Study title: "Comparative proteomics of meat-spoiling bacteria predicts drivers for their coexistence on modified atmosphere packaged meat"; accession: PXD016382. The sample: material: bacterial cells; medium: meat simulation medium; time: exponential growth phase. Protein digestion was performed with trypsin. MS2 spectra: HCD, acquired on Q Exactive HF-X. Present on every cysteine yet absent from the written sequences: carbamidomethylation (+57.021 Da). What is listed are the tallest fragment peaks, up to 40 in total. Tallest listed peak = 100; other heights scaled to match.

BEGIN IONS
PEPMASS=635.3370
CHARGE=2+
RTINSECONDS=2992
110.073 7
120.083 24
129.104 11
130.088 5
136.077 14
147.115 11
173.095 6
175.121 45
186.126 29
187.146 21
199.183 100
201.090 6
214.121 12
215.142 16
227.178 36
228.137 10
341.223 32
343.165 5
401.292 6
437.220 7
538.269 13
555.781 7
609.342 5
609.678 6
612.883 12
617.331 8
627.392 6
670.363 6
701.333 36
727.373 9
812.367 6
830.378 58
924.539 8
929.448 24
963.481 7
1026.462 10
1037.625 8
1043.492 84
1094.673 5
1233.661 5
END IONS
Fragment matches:
  175.12 y(1) +R
  437.22 y(3) +FD
  538.27 y(4) +T
  701.33 y(5) +Y
  830.38 y(6) +E
  929.45 y(7) +V
  1043.49 y(8) +N
  227.18 b(2) +LI
  341.22 b(3) +N
  812.37 y(6)-H2O
  1026.46 y(8)-NH3
  199.18 a(2)
  186.13 internal NV-CO
  214.12 internal NV
  228.14 internal IN
  343.17 internal NVE
  120.08 immonium F
  136.08 immonium Y
Assignment: LINVEYTFDR
ID confidence: very high
Other contenders: none close
PTMs: none | Backbone bonds with an ion: 7 of 9 | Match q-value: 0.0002 | Measured neutral mass: 1268.659 Da | Residues the ladder does not order: F8-D9